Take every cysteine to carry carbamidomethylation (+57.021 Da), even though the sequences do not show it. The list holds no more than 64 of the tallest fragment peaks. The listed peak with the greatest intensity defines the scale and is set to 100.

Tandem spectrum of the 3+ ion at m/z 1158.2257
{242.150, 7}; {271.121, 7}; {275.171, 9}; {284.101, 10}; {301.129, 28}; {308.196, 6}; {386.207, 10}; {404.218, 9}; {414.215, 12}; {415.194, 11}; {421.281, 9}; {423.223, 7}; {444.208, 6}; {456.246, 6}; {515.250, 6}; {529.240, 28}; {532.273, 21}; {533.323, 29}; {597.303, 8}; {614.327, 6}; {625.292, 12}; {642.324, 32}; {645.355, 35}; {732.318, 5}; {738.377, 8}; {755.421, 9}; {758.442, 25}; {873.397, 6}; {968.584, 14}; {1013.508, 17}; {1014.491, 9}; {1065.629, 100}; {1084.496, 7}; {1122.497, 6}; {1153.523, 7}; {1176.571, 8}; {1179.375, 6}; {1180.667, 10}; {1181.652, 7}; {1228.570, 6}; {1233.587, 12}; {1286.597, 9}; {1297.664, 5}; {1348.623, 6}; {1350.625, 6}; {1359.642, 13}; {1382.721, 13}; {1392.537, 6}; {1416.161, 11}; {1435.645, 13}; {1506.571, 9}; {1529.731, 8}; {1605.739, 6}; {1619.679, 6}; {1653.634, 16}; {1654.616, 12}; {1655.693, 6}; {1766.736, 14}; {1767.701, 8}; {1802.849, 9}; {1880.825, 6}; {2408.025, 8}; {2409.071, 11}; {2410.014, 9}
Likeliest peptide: DIWNLLFDLVCHEFCQSDDPPIILQEQK [very strong]
Modified residues: only the fixed ones
Chemical formula: C156H234N38O48S2
Monoisotopic mass: 3471.6479 Da
Precursor error: +2.1 ppm
Cleavages seen: 16 of 27
Neutral mass: 3471.655 Da
Residues the ladder does not order: D1-W3, F7-D8, L9-V10, C11-F14, C15-Q16, S17-D18, P21-I22, Q27-K28
What each peak is:
* 242.150 = internal LQ
* 275.171 = y2
* 301.129 = internal WN
* 308.196 = internal PPI
* 386.207 = y3-H2O
* 404.218 = y3
* 414.215 = internal IWN
* 415.194 = b3
* 421.281 = internal PPII
* 423.223 = internal DPPI
* 515.250 = y4-NH3
* 529.240 = b4
* 532.273 = y4
* 533.323 = y9++
* 614.327 = a5
* 625.292 = b5-NH3
* 642.324 = b5
* 645.355 = y5
* 738.377 = b6-NH3
* 755.421 = b6
* 758.442 = y6
* 968.584 = y8
* 1065.629 = y9
* 1122.497 = y18++
* 1180.667 = y10
* 1181.652 = y10 13C
* 1228.570 = y20++
* 1350.625 = y22-H2O++
* 1359.642 = y22++
* 1382.721 = y12
* 1416.161 = y23++
* 1529.731 = y25++
* 1802.849 = b14
* 2408.025 = b19

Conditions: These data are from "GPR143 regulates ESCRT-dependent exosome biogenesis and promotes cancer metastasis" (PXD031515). The biological material was derived from Homo sapiens. The spectra were recorded on Q Exactive.